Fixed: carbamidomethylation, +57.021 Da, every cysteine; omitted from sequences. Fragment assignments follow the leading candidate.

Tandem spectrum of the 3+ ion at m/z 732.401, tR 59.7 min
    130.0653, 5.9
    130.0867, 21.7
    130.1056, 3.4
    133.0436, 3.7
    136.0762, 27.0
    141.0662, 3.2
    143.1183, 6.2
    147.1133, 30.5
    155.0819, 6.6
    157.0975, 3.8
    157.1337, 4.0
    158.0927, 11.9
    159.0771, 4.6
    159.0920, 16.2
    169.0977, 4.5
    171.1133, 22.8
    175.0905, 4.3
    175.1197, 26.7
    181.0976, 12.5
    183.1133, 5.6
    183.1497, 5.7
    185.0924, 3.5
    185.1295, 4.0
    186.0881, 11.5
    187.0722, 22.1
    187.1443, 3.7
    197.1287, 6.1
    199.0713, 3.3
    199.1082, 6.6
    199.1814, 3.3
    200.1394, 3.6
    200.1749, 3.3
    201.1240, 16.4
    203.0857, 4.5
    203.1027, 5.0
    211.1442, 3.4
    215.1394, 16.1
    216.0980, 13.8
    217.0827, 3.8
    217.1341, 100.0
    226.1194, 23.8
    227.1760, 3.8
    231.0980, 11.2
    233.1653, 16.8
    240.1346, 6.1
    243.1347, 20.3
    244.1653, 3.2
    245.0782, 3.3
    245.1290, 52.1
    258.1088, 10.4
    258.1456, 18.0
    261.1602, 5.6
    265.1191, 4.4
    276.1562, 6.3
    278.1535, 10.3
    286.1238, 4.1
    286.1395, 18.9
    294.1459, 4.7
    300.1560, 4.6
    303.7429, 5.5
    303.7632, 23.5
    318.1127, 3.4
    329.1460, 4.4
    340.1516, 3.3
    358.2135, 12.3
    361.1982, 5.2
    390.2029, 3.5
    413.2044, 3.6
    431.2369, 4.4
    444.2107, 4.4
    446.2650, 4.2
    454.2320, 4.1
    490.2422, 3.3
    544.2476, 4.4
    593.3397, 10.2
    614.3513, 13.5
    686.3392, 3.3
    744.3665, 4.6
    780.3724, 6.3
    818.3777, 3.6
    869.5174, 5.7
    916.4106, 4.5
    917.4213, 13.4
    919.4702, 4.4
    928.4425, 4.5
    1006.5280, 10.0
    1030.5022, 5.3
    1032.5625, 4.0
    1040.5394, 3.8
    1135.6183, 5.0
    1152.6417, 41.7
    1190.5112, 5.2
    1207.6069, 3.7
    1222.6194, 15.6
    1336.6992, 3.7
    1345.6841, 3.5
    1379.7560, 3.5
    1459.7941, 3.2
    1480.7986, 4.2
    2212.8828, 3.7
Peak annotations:
147.11  y1+ +K
276.16  y2+ +E
446.27  y4+ +GL
614.35  y6+ +PA
869.52  y8+ +RV
1152.64  y11+ +PAD
1379.76  y13+ +NL
1480.80  y14+ +T
245.13  b2+ +PF
358.21  b3+ +L
130.09  y1-NH3+
258.15  y2-H2O+
1135.62  y11-NH3+
217.13  a2+
226.12  internal-PAG
300.16  internal-GLE
390.20  internal-FLE
444.21  internal-LDTN
Possible identities:
  PFLELDTNLPADRVPAGLEK 0.99
Mods: none
Intensity explained: 37%
Backbone bonds with an ion: 10 of 19
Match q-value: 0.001
Protein: D-dopachrome decarboxylase (DDT, A0A9L0T8N9)
Organism: Equus caballus
Observed mass: 2194.181 Da
Residues whose order the peaks leave open: P1-F2, E4-D6, N8-L9, P10-D12, R13-V14, P15-A16, G17-L18

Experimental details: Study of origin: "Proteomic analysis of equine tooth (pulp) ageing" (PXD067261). Organism: Equus caballus. Recorded for this sample: material: dental pulp of cheek tooth; extract: guanidine hydrochloride extract. The sample was digested using trypsin. Source instrument: Q Exactive HF.